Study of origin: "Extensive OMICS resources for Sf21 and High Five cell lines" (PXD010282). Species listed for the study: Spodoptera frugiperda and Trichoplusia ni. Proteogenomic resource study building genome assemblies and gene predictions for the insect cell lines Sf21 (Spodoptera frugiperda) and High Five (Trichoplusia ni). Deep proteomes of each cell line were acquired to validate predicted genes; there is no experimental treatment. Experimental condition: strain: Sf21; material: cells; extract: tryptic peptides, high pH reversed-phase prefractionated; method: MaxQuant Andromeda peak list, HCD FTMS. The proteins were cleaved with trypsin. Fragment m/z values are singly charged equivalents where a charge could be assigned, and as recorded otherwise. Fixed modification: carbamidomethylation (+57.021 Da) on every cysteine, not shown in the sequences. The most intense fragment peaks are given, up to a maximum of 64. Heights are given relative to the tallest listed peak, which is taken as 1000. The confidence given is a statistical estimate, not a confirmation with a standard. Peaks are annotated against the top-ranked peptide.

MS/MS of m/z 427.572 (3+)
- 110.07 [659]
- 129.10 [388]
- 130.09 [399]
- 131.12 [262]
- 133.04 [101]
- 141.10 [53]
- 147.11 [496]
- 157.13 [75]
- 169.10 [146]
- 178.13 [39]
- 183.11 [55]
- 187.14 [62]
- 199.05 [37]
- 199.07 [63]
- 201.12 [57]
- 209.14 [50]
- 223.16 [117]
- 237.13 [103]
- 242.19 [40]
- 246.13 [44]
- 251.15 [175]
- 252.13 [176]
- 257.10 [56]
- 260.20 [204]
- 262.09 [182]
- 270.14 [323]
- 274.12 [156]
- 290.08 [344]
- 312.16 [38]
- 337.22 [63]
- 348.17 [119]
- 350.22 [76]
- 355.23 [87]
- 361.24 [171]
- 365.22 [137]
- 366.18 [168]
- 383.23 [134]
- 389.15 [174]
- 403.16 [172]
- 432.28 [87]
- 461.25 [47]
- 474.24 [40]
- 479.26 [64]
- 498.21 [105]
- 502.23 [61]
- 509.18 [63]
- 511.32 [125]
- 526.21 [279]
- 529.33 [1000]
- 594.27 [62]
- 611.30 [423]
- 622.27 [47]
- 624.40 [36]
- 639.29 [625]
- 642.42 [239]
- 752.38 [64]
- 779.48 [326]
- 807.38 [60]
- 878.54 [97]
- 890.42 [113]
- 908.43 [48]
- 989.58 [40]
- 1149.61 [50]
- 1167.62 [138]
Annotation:
m/z 147.11: y1 +K
m/z 260.20: y2 +L
m/z 361.24: y3 +T
m/z 432.28: y4 +A
m/z 529.33: y5 +P
m/z 642.42: y6 +L
m/z 779.48: y7 +H
m/z 878.54: y8 +V
m/z 1167.62: y10 +CE
m/z 274.12: b2 +LC
m/z 403.16: b3 +E
m/z 639.29: b5 +VH
m/z 752.38: b6 +L
m/z 129.10: y1-H2O
m/z 130.09: y1-NH3
m/z 242.19: y2-H2O
m/z 511.32: y5-H2O
m/z 624.40: y6-H2O
m/z 989.58: y9-H2O
m/z 1149.61: y10-H2O
m/z 246.13: a2
m/z 611.30: a5
m/z 141.10: internal PA-CO
m/z 169.10: internal PA
m/z 209.14: internal VH-CO
m/z 223.16: internal HL-CO
m/z 237.13: internal VH
m/z 251.15: internal HL
m/z 252.13: internal PAT-H2O
m/z 262.09: internal CE-CO
m/z 270.14: internal PAT
m/z 290.08: internal CE
m/z 348.17: internal EVH-H2O
m/z 350.22: internal VHL
m/z 366.18: internal EVH
m/z 383.23: internal LPAT
m/z 389.15: internal CEV
m/z 479.26: internal EVHL
m/z 526.21: internal CEVH
m/z 110.07: immonium H
m/z 133.04: immonium C(cam)
Assignment: LCEVHLPATLK (prob. 99%)
Mods: only the fixed ones
Chemical formula: C57H97N15O16S
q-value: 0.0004
Precursor neutral mass: 1279.694 Da